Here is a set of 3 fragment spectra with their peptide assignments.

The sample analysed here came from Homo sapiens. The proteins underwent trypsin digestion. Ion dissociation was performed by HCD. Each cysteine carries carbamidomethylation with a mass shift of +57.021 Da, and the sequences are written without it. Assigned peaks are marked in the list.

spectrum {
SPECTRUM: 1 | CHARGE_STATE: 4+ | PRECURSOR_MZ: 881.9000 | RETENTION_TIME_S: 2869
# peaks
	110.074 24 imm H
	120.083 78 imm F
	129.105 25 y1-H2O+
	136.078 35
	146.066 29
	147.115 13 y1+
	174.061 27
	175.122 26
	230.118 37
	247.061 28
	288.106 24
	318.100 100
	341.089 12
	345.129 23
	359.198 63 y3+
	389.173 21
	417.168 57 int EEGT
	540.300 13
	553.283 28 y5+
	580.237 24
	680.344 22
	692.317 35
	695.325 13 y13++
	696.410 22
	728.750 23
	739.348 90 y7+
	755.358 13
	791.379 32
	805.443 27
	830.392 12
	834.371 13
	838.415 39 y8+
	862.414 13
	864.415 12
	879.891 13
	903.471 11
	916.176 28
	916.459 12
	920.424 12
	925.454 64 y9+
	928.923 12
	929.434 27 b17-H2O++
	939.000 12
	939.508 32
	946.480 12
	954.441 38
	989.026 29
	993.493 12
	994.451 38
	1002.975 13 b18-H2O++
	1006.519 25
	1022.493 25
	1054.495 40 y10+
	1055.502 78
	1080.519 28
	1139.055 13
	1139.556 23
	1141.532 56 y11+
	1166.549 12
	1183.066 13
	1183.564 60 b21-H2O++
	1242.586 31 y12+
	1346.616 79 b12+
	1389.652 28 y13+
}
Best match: MNGQLNGFHEAFIEEGTFLFTSESVGEGHPDK
Assignment confidence: 90%
Modified residues: none | Chemical formula: C156H226N40O52S | Monoisotopic mass: 3523.5990 Da | Intensity explained: 43% | Order not shown by the fragments: M1-F12, I13-L19, G26-E27, G28-H29, P30-D31

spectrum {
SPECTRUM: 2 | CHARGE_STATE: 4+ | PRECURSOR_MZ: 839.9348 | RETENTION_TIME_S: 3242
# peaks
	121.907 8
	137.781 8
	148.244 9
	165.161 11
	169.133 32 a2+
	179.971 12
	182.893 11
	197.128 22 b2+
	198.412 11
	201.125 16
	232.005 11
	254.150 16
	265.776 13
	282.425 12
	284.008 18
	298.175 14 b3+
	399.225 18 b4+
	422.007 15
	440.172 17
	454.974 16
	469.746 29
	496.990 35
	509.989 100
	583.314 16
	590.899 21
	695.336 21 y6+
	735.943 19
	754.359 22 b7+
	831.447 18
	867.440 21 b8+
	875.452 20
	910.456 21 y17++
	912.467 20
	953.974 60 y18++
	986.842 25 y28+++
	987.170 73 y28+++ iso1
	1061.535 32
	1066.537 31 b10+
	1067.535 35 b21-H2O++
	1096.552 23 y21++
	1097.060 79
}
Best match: PVTTPEEIAQVATISANGDKEIGNIISDAM(ox)KK
Assignment confidence: 90%
Modified residues: oxidation on M30 | Chemical formula: C143H242N38O52S | Monoisotopic mass: 3355.7181 Da | Intensity explained: 41% | Order not shown by the fragments: P1-V2, P5-E7, A9-Q10, A12-I14, A16-I26, S27-K32

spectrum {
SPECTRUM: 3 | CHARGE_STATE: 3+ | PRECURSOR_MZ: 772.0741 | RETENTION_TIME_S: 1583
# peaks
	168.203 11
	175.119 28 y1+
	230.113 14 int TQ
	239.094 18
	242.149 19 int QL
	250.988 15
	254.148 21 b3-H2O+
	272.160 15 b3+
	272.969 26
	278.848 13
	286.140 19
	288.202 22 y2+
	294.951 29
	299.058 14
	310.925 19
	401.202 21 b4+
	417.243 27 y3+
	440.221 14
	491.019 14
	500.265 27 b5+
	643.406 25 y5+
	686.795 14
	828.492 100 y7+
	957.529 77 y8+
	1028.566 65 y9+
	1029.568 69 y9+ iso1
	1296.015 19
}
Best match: ASLEVTQQQATQAEGQLLELR with an M+1 precursor
Assignment confidence: 90%
Modified residues: none | Chemical formula: C97H165N29O36 | Monoisotopic mass: 2312.1972 Da | Intensity explained: 70% | Order not shown by the fragments: A1-L3, T6-Q12, G15-Q16